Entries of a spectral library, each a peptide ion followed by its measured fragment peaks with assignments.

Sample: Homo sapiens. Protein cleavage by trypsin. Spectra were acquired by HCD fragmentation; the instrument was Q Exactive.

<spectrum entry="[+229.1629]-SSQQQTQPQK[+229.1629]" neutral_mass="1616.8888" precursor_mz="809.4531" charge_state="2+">
<m_z>101.071 175.156 176.160 186.154 188.161 229.168 230.171 257.125 289.208 317.203 358.230 376.238 376.277 404.236 421.262 444.263 446.275 504.301 504.349 532.294 549.321 600.389 601.388 632.357 660.353 677.377 711.430 712.425 729.447 752.425 753.413 760.414 787.429 788.412 800.443 800.939 830.494 845.444 861.462 888.466 889.459 906.490 941.522 958.551 971.510 972.493 989.529 999.505 1000.501 1017.517 1069.580 1086.612 1214.644 1242.624 1301.688 1388.736 1389.704 1428.719 1442.742 1443.745 1445.741 1459.758 1460.776 1462.781</m_z>
<I>5.1 2.3 3.2 3.3 9.1 3.0 74.4 2.1 9.2 14.8 5.4 2.6 36.4 12.5 6.2 2.3 2.3 9.1 3.1 21.4 5.6 3.0 100.0 11.9 22.6 8.8 5.4 11.6 7.8 5.8 7.7 10.7 5.2 30.1 8.2 20.7 15.2 6.1 4.9 2.2 21.1 12.8 2.6 6.5 2.3 3.1 13.8 6.5 8.3 41.8 5.3 5.3 3.1 3.1 2.8 3.2 2.8 2.2 2.7 5.1 5.3 7.9 18.0 17.3</I>
<ion>"imm(Q)" "" "" "" "" "" "cleaved tag" "internal QQ" "a1" "b1" "" "a2" "y1" "b2" "" "" "" "a3" "" "b3" "" "" "y3" "a4" "b4" "" "" "y4-NH3" "y4" "" "" "a5" "" "b5" "prec-H2O²⁺" "prec-NH3²⁺" "y5" "" "a6" "" "b6" "" "y6-NH3" "y6" "" "" "a7" "b7-H2O" "" "b7" "y7-NH3" "y7" "" "b9" "" "" "" "" "" "" "" "" "" ""</ion>
</spectrum>
Posterior probability: 99%

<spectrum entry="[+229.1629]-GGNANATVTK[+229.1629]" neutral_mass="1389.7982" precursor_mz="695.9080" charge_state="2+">
<m_z>154.629 175.119 175.157 177.943 188.161 230.171 287.196 344.214 376.276 390.203 458.259 477.324 501.302 517.285 529.294 561.362 576.394 617.331 643.350 643.859 644.345 651.389 673.894 677.441 686.380 686.909 687.391 714.376 725.478 748.480 765.986 776.443 815.417 904.493 914.492 1003.563 1015.533 1033.541 1130.578 1161.629 1190.646 1215.656 1216.674 1217.648 1232.677 1233.681 1234.678 1238.647</m_z>
<I>3.5 4.5 4.0 3.5 4.1 100.0 6.0 4.6 29.2 17.5 16.3 26.9 7.6 3.4 5.9 4.8 8.6 5.6 50.4 21.0 5.3 4.7 8.8 9.0 4.8 5.2 27.1 18.6 3.8 5.3 4.8 6.3 28.1 6.0 16.6 5.4 5.5 5.3 5.3 6.8 4.5 5.6 8.1 6.9 22.9 54.4 54.7 6.6</I>
<ion>"" "" "" "" "" "cleaved tag" "b1" "b2" "y1" "" "b3" "y2" "a4" "" "b4" "" "y3" "" "" "" "" "" "" "y4" "a6" "prec-H2O²⁺" "prec-NH3²⁺" "b6" "" "y5" "" "" "b7" "" "b8" "" "b9" "" "" "" "" "" "" "" "" "" "" ""</ion>
</spectrum>
Posterior probability: 99%

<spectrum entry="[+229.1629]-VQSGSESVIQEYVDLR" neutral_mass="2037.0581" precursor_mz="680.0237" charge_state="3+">
<m_z>102.055 110.071 120.081 136.076 169.133 175.119 197.128 199.071 213.087 217.134 230.170 246.156 288.203 300.119 353.212 376.150 376.275 409.752 414.292 434.721 443.716 457.299 500.259 504.335 514.320 516.245 520.329 576.392 577.351 601.349 602.284 617.382 620.318 621.306 627.403 640.808 649.815 665.362 688.391 689.315 705.415 720.410 749.366 757.873 758.379 760.358 768.375 771.871 794.403 817.421 818.506 852.446 858.427 859.422 886.432 889.541 904.456 922.464 956.478 985.507 999.509 1002.537 1003.528 1035.552</m_z>
<I>26.8 47.5 58.1 36.3 41.1 43.2 26.6 17.8 14.0 13.1 69.8 63.7 75.1 29.1 14.4 14.6 84.6 18.3 15.1 13.2 53.9 14.2 19.8 22.3 15.5 14.5 24.3 14.4 18.3 17.9 29.7 51.8 13.2 20.6 31.5 18.4 19.1 20.5 18.7 23.4 61.6 21.1 43.6 13.2 14.4 43.3 28.8 20.2 17.5 22.9 23.5 21.9 14.9 19.5 100.0 30.0 47.3 27.6 62.6 12.8 68.3 21.6 32.4 22.7</I>
<ion>"imm(E)" "" "" "imm(Y)" "" "y1" "" "" "" "" "cleaved tag" "" "y2" "" "" "" "" "" "" "" "" "b2" "" "" "" "" "" "" "" "b4" "" "" "" "" "" "" "" "y5" "b5" "" "" "" "" "" "" "" "" "" "y6" "b6" "" "" "" "" "" "" "b7" "y7" "" "b8-H2O" "" "" "b8" "y8"</ion>
</spectrum>
Posterior probability: 99%